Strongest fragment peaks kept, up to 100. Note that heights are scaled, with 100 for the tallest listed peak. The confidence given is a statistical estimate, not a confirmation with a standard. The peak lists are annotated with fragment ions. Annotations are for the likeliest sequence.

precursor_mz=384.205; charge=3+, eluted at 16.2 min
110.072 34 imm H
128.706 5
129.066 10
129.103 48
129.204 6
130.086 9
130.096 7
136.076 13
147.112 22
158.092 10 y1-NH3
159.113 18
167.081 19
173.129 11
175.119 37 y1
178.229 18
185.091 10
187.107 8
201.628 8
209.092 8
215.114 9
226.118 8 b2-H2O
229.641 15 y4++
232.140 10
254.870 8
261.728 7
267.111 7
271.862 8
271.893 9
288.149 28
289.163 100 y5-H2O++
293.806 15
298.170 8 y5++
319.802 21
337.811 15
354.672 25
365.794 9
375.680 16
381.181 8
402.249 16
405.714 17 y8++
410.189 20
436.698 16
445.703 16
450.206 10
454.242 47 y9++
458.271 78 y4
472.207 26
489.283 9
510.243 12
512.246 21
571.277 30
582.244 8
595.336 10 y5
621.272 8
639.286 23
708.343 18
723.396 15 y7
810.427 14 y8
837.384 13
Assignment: KDPSGAHPSVR, 0.99
Mods: none
Molecular formula: C48H79N17O16
Intensity explained: 37%
Taxon: Mus musculus
Cleavage: one end was not made by the enzyme

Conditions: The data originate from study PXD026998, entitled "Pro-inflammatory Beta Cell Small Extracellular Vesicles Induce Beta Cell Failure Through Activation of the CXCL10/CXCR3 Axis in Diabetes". Derived from Mus musculus. Sample conditions: strain: MIN6; material: small extracellular vesicles from beta cells. Proteolysis: trypsin. Run on Orbitrap Fusion Lumos, fragmented with HCD.